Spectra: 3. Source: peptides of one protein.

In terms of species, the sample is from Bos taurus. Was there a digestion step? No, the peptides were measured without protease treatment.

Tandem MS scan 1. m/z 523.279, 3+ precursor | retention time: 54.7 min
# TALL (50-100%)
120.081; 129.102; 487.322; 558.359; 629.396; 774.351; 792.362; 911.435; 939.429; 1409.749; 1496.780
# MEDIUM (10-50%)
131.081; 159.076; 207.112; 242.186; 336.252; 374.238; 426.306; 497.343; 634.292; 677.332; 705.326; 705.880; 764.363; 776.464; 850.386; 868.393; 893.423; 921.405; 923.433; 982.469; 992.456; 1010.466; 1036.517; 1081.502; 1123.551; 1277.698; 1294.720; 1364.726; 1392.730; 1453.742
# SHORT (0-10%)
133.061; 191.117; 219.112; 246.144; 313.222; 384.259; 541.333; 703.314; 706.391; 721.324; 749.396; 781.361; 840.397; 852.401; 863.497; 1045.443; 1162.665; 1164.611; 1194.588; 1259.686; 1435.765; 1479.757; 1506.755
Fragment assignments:
792.362,b8+
939.429,b9+
558.359,y5+
629.396,y6+
911.435,a9+
1496.780,y14+
1409.749,y13+
774.351,b8-H2O+
120.081,F immonium
487.322,y4+
1010.466,b10+
374.238,y3+
1277.698,y12-NH3+
426.306,internal AIKI
705.326,b7+
1294.720,y12+
634.292,b6+
776.464,y7+
159.076,b2+
982.469,a10+
1392.730,y13-NH3+
242.186,internal IK
677.332,a7+
131.081,a2+
992.456,b10-H2O+
1081.502,b11+
764.363,a8+
219.112,internal FA
1479.757,y14-NH3+
246.144,y2+
191.117,internal FA-CO
384.259,internal AAIK
313.222,internal AIK
863.497,y8+
1435.765,b14+
133.061,y1+
541.333,y5-NH3+
1194.588,b12+
Possible identities:
#1 ASDGRFASFAAIKIN [0.99]

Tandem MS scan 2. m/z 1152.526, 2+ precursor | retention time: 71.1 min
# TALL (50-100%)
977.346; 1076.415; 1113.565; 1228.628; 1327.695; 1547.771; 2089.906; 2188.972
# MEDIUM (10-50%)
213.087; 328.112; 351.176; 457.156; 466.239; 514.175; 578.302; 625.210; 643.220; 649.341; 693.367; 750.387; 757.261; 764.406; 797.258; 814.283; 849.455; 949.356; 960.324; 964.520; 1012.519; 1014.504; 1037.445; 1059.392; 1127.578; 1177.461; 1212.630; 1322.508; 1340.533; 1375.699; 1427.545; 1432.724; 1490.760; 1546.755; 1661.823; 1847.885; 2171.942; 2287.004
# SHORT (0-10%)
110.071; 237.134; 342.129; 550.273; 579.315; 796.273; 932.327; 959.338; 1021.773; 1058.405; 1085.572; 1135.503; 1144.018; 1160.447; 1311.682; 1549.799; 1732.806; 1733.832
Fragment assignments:
1228.628,y11+
1327.695,y12+
1076.415,b10+
2188.972,b20+
1547.771,y14+
977.346,b9+
2089.906,b19+
643.220,b6+
2171.942,b20-NH3+
1127.578,y10+
964.520,y9+
757.261,b7+
764.406,y7+
960.324,b9-NH3+
1661.823,y15+
1059.392,b10-NH3+
457.156,b4+
328.112,b3+
1490.760,y13+
814.283,b8+
1340.533,b12+
1177.461,b11+
693.367,y6+
1322.508,b12-H2O+
514.175,b5+
1847.885,y17+
949.356,a9+
351.176,internal NHV
625.210,b6-H2O+
1427.545,b13+
466.239,y4+
797.258,b8-NH3+
213.087,b2+
959.338,b9-H2O+
1058.405,b10-H2O+
1144.018,parent-NH3++
796.273,b8-H2O+
342.129,internal PDE
237.134,internal HV
110.071,H immonium
Possible identities:
#1 DPDEGENGYVTYSIANLNHVP [0.98]

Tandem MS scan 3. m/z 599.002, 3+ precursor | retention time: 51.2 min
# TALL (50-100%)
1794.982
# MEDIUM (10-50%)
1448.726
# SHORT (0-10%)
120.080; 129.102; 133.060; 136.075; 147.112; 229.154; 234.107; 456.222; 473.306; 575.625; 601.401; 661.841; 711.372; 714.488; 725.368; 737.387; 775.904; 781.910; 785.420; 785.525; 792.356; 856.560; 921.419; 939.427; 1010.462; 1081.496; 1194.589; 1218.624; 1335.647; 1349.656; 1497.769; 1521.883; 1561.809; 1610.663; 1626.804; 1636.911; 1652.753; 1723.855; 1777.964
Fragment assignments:
1794.982,parent+
1521.883,y14+
129.102,y1-H2O+
856.560,y8+
785.525,y7+
714.488,y6+
939.427,b9+
601.401,y5+
1010.462,b10+
120.080,F immonium
1636.911,y15+
1081.496,b11+
1194.589,b12+
921.419,b9-H2O+
792.356,b8+
661.841,b13++
147.112,y1+
473.306,y4+
229.154,y2-NH3+
Possible identities:
#1 ASDGRFASFAAIKINVK [0.99]

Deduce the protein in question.
FAT atypical cadherin 1 (FAT1, A0A3Q1M5W5).